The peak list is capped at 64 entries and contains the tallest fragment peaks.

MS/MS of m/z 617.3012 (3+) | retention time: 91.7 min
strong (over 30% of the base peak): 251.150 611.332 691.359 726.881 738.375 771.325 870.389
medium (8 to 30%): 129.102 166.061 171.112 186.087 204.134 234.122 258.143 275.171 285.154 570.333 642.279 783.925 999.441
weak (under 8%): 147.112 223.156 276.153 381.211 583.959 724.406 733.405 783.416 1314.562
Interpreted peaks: 129.102 y1-H2O | 147.112 y1 | 223.156 a2 | 251.150 b2 | 258.143 y2-H2O | 276.153 y2 | 642.279 y5 | 738.375 b7 | 771.325 y6 | 870.389 y7 | 999.441 y8 | 1314.562 y11
Leading candidate: LHTAISDLEVENHDEK
Conf.: 99%
Formula: C78H124N22O30
Error: -1.9 ppm
Intensity explained: 52%
Cleavages seen: 9 of 15
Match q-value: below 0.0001
Neutral mass: 1848.882 Da

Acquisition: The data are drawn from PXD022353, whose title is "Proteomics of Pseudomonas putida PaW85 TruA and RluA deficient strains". Taxon: Pseudomonas putida KT2440. Sample conditions: strain: PaW85 (KT2440 isogenic); material: whole cells; genotype: wild type; medium: M9 glucose + casamino acids; time: mid-log phase. The peptides come from proteins digested with trypsin. Source instrument: LTQ Orbitrap XL.